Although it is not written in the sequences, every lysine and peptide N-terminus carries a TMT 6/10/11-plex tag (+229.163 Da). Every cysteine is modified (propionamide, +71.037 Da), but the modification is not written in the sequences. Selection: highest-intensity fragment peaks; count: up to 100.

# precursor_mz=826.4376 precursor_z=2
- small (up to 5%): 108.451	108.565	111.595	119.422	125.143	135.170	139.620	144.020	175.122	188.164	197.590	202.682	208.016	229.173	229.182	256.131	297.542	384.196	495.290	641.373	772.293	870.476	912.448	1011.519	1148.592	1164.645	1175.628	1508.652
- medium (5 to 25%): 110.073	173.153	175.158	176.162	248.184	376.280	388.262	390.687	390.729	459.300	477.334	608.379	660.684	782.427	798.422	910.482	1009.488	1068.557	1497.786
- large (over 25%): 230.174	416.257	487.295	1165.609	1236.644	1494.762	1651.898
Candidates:
* WAPGTQCMTK (0.99)
Theoretical neutral mass: 1650.8628 Da; Matched intensity: 73%; Backbone bonds with an ion: 9 of 9; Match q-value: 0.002; Stretches of unproven order: none
Peak identities: 230.174: tag ion | 256.131: int PGT | 376.280: y1 | 384.196: int PGTQ | 388.262: a1 | 416.257: b1 | 459.300: a2 | 477.334: y2 | 487.295: b2 | 608.379: y3 | 641.373: b4 | 782.427: y4 | 870.476: b6 | 910.482: y5 | 1011.519: y6 | 1068.557: y7 | 1148.592: y8-NH3 | 1165.609: y8 | 1236.644: y9 | 1651.898: precursor

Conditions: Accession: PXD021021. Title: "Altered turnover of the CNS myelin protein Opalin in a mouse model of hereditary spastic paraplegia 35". Sampled organism(s): Mus musculus. Proteins were subjected to digestion with trypsin. Spectra were acquired on LTQ Orbitrap Velos. Fragment peaks have been charge-reduced to 1+ wherever their charge could be determined.